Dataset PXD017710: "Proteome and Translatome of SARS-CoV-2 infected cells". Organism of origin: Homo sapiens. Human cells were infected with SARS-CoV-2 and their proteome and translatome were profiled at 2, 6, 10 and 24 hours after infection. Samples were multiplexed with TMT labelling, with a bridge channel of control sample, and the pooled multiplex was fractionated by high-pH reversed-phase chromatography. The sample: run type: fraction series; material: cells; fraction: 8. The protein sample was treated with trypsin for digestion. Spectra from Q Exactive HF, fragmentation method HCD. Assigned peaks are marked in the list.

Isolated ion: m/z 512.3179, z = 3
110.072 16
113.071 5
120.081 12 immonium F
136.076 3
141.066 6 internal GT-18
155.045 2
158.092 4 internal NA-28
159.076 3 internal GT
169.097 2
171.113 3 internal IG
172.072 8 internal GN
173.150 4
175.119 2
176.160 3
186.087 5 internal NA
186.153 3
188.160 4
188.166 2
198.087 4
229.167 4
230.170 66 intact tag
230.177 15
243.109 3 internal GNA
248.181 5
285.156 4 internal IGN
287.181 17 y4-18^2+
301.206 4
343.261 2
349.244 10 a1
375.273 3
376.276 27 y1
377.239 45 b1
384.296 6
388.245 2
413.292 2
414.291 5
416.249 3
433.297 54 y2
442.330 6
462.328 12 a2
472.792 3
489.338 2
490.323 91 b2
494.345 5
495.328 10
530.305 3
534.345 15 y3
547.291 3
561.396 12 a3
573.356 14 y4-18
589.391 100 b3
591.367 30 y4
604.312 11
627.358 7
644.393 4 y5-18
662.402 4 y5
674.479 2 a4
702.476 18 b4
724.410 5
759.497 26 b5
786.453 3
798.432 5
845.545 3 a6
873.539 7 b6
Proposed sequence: (+229.16)-FLVIGNAGTGK(+229.16) - 99%
Modified residues: a TMT 6/10/11-plex tag on the N-terminus and a TMT 6/10/11-plex tag on K11 | Monoisotopic mass: 1533.9285 Da | Precursor error: +2.2 ppm | Bonds covered: 10 of 10 | From protein: Ras-related protein Rab-4A (RAB4A, P20338) | Location: 16-26 | Organism: Homo sapiens
Likely also present: (+229.16)-WMGPIPPAVNAR (3+), giving y1 at 175.119 | y5 at 530.305 | b2 at 547.291 | b3 at 604.312 | y6 at 627.358 | y7 at 724.410